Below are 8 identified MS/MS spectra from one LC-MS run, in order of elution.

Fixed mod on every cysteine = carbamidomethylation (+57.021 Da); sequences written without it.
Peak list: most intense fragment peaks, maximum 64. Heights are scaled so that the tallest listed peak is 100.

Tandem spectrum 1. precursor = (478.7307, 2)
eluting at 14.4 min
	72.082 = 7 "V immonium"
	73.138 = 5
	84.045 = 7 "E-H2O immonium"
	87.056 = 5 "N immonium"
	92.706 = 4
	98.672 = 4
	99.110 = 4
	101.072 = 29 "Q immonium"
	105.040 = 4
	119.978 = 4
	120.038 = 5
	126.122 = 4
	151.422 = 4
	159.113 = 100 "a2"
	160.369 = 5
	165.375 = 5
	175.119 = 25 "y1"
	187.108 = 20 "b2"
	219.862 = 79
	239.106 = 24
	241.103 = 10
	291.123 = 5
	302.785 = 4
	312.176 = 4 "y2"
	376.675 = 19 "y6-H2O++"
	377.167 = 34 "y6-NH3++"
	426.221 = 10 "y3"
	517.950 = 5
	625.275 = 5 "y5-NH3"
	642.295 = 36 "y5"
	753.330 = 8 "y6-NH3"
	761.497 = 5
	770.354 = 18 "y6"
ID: SVQSENHR
Est. probability: 0.99
Intensity explained: 65%
Order not fixed by the main ion series: S1-V2, S4-E5

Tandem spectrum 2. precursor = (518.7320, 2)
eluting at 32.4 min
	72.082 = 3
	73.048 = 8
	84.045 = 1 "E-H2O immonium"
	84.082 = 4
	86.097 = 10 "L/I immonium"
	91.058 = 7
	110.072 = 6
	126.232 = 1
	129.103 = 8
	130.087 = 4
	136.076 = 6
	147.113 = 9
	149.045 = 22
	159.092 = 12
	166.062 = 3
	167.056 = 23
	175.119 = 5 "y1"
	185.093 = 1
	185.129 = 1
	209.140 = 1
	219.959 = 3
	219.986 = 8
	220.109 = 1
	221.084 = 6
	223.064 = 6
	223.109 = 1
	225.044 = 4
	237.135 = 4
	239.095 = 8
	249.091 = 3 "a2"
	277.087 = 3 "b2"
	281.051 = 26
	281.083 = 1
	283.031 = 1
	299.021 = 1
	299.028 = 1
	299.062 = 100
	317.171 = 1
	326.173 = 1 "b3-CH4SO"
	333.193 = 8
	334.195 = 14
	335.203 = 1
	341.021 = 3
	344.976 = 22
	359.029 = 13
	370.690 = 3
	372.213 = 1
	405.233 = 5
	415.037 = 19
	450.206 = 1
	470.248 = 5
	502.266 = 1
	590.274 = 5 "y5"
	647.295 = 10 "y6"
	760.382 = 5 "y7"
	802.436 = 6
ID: M[Oxidation]ELGPSCAR
Est. probability: 0.90
Intensity explained: 10%
Order not fixed by the main ion series: M1-E2, P5-A8

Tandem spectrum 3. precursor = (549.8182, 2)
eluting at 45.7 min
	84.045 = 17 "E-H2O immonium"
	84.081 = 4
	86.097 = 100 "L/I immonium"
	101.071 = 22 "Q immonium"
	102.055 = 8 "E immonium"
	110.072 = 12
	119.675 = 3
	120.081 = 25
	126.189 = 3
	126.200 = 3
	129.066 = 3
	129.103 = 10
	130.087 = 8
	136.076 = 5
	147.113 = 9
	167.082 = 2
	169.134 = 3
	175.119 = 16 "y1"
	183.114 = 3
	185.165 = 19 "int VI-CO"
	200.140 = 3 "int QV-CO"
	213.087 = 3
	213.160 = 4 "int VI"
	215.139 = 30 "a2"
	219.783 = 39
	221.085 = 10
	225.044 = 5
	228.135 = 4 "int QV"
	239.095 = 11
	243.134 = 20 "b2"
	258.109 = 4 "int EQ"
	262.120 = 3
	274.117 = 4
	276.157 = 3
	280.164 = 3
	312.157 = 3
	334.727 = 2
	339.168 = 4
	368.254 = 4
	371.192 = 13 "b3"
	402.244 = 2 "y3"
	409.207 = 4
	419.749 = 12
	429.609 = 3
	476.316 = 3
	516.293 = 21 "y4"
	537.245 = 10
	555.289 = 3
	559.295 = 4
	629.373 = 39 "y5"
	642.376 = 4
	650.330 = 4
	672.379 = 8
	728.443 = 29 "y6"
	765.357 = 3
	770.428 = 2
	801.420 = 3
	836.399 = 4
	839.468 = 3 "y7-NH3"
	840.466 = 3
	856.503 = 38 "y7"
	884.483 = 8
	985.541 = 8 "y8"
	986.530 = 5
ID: IEQVINNLR
Est. probability: 0.99
Intensity explained: 60%
Order not fixed by the main ion series: N7-L8

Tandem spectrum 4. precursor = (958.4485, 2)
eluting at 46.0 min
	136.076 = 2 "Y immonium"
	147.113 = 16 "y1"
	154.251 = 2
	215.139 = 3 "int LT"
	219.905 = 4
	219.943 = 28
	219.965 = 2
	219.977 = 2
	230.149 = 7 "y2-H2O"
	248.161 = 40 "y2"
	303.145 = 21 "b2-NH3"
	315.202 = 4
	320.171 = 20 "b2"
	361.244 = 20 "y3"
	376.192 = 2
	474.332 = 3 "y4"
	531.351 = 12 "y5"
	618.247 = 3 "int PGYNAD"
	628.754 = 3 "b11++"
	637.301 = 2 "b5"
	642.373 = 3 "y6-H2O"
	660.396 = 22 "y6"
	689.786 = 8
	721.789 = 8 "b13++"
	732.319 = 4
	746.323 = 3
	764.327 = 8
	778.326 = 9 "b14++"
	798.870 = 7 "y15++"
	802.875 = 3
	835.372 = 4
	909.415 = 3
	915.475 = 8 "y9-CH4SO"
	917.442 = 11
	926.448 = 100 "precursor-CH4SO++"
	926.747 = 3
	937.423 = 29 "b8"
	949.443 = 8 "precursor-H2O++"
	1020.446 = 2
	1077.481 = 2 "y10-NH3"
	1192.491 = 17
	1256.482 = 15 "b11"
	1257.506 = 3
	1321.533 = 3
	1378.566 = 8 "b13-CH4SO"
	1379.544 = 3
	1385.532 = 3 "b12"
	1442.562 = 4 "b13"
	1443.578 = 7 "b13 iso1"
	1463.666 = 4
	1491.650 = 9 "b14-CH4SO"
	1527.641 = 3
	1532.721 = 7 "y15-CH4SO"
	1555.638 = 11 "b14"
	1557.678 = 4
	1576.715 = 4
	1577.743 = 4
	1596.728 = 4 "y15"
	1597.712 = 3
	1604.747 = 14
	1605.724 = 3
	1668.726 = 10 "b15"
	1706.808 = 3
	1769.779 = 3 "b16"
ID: YRPGYNADM[Oxidation]GDEGLLTK
Est. probability: 0.99
Intensity explained: 73%
Order not fixed by the main ion series: Y1-R2, P3-Y5, N6-D8, M9-D11

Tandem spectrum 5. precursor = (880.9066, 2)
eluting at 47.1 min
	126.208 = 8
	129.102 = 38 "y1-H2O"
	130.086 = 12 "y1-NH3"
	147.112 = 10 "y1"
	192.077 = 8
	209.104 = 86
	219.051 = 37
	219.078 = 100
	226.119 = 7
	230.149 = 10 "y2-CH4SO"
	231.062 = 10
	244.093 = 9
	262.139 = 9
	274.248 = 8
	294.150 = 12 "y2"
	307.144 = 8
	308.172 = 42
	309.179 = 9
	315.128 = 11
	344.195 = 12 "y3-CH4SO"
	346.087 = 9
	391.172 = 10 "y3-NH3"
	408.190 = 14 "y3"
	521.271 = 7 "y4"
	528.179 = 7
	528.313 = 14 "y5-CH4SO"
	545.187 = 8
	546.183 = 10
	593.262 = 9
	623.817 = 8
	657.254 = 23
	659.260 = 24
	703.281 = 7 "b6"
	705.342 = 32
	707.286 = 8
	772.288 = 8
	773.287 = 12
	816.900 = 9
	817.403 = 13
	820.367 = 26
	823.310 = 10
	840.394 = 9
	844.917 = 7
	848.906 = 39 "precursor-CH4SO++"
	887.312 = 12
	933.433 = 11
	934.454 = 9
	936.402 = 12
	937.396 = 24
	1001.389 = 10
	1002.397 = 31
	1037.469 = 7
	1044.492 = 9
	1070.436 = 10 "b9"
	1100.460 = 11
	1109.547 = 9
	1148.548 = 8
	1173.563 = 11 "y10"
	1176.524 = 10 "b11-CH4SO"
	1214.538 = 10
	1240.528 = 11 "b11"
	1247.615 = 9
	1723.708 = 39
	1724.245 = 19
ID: TTTM[Oxidation]HDFGYVALNM[Oxidation]K
Est. probability: 0.90
Intensity explained: 22%
Order not fixed by the main ion series: T1-H5, F7-Y9, V10-A11

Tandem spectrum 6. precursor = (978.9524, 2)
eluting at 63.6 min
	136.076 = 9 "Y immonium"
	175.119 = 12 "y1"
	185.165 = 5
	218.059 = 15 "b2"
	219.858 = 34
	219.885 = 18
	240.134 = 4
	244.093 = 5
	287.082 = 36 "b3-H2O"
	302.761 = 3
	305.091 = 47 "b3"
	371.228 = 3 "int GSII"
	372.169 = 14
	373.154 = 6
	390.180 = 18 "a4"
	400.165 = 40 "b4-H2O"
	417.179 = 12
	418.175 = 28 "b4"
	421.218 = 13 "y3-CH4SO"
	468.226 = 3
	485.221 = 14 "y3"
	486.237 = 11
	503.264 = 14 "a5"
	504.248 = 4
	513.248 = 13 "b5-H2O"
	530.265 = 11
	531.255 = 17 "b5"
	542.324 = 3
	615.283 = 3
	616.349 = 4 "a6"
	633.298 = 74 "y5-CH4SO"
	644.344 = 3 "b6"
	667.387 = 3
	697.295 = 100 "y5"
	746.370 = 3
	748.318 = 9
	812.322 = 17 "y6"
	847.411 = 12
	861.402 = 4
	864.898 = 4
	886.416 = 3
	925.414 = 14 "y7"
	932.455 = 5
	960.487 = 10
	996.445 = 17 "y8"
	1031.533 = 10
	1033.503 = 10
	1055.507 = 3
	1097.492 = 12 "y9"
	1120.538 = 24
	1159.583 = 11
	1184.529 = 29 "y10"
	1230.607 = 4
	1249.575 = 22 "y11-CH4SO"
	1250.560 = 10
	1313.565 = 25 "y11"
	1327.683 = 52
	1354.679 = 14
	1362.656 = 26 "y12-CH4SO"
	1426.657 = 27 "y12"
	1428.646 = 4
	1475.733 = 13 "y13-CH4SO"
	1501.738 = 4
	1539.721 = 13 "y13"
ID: CGSIILESTALDPDM[Oxidation]YR
Est. probability: 0.99
Intensity explained: 67%
Order not fixed by the main ion series: C1-G2, P13-D14, M15-Y16

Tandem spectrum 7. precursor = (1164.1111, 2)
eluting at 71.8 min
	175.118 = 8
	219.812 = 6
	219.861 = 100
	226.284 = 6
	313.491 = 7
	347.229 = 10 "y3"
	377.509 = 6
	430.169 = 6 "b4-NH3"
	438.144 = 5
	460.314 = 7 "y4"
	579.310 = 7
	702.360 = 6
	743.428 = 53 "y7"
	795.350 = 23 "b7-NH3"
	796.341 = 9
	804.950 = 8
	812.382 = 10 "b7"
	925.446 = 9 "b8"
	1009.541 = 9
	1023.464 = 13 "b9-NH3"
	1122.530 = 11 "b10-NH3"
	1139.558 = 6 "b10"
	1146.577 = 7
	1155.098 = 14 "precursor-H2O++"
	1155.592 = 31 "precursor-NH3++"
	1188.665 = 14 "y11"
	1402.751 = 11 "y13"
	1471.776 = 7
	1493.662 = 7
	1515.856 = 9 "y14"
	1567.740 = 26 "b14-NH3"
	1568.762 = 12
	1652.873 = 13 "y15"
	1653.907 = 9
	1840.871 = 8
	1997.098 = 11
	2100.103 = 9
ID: QGNFEVHLDVGLFQPGELTVK
Est. probability: 0.90
Intensity explained: 52%
Order not fixed by the main ion series: Q1-V6, D9-V10, G11-Q14, P15-E17, T19-K21

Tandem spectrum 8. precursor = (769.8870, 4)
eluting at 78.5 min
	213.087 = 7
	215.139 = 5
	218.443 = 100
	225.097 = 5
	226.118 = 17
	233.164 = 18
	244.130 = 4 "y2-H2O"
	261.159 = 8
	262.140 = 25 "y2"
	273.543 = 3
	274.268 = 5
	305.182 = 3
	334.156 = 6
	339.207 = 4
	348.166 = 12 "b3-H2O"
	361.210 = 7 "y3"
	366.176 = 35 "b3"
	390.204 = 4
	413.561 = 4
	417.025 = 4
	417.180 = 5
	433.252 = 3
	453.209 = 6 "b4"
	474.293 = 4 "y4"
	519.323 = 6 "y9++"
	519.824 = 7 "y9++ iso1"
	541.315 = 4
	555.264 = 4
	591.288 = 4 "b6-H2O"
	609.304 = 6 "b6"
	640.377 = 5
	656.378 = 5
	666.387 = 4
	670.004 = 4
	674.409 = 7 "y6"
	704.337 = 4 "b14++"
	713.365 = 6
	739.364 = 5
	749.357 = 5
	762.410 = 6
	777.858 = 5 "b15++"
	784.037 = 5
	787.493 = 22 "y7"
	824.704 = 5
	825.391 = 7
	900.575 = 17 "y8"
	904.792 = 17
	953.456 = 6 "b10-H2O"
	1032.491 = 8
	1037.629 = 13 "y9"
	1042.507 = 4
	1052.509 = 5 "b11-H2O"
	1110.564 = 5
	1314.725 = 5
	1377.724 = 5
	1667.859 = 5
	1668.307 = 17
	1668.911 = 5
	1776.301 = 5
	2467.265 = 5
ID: DLHSGVFGGTVHEAM[Oxidation]PDLCHLLSILVDK
Est. probability: 0.90
Intensity explained: 36%
Order not fixed by the main ion series: D1-H3, G5-V6, F7-A14, P16-C19, S23-I24, D27-K28

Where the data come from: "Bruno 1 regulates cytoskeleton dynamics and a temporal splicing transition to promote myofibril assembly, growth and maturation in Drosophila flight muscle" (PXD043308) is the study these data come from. The sample was obtained from Drosophila melanogaster. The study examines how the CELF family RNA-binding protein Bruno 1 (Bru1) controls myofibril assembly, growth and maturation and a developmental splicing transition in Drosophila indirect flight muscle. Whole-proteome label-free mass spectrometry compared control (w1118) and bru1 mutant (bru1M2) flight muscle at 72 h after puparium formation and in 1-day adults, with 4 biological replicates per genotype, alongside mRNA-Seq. Experimental condition: material: flight muscle. Peptides were produced with trypsin as the protease. Instrument = Q Exactive HF; fragmentation = HCD.